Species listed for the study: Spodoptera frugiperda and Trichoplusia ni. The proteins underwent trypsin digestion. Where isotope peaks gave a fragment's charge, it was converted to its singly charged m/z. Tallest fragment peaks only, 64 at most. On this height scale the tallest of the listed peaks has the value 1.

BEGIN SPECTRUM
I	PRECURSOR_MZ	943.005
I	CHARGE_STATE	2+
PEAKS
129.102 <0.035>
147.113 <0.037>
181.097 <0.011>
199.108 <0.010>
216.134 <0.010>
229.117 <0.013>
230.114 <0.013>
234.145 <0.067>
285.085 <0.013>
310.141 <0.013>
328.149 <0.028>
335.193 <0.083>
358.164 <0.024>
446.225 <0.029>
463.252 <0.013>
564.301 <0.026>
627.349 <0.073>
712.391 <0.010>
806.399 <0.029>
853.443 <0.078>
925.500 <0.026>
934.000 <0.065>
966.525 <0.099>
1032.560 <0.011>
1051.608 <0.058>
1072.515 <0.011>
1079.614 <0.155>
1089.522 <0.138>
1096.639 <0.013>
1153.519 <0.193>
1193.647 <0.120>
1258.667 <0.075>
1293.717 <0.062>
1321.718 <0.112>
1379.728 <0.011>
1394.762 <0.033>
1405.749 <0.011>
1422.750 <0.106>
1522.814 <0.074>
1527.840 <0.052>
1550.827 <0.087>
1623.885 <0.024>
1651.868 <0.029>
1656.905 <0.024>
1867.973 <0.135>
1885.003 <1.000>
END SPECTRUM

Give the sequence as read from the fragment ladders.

Precursor m/z 943.005 at 2+ works out to 1883.995 Da neutral mass.

Stepping through the y ions from the C-terminus, beginning from water plus a proton (19.018):
y1 147.113: +128.095 = K
y2 234.145: +87.032 = S
y3 335.193: +101.048 = T
y4 463.252: +128.059 = Q
y5 564.301: +101.049 = T
y7 806.399: +242.098 = maybe N + Q; order not shown
y9 1032.560: +226.161 = a mass that would fit L/I + L/I
y11 1258.667: +226.107 = maybe E + P; order not shown
y13 1527.840: +269.173 = maybe L/I + R; order not shown
How far from the last y ion to MH+? 357.16 = unidentified residues

b-ion series, N-terminus onward, starting at 1.007 (a proton):
b2 229.117: +228.110 = maybe D + L/I, or E + V, or M + P; order not shown
b3 358.164: +129.047 = E
b5 627.349: +269.185 = maybe L/I + R; order not shown
b7 853.443: +226.094 = maybe E + P; order not shown
b8 966.525: +113.082 = L/I
b9 1079.614: +113.089 = L/I
b10 1193.647: +114.033 = N
b11 1321.718: +128.071 = Q
b12 1422.750: +101.032 = T
b13 1550.827: +128.077 = Q
b14 1651.868: +101.041 = T
MH+ - H2O - last b ion: 215.12 = maybe K + S; order not shown

That gives <gap 228.110>E<gap 269.185><gap 226.094>LLNQTQTSK; these steps do not settle the rest. L = Leu or Ile.

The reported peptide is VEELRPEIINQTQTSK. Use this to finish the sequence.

228.110 = VE (calculated 228.111)
269.185 = LR (calculated 269.185)
226.094 = PE (calculated 226.095)
Calculated mass 1883.995 Da; observed 1883.995 Da.

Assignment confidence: 0.99
Peak annotations: 129.102 (y1-H2O), 147.113 (y1), 216.134 (y2-H2O), 229.117 (b2), 230.114 (int(QT)), 234.145 (y2), 335.193 (y3), 358.164 (b3), 446.225 (y4-NH3), 463.252 (y4), 564.301 (y5), 627.349 (b5), 806.399 (y7), 853.443 (b7), 934.000 (parent-H2O++), 966.525 (b8), 1032.560 (y9), 1079.614 (b9), 1193.647 (b10), 1258.667 (y11), 1293.717 (a11), 1321.718 (b11), 1394.762 (a12), 1405.749 (b12-NH3), 1422.750 (b12), 1527.840 (y13), 1550.827 (b13), 1651.868 (b14), 1656.905 (y14), 1885.003 (parent)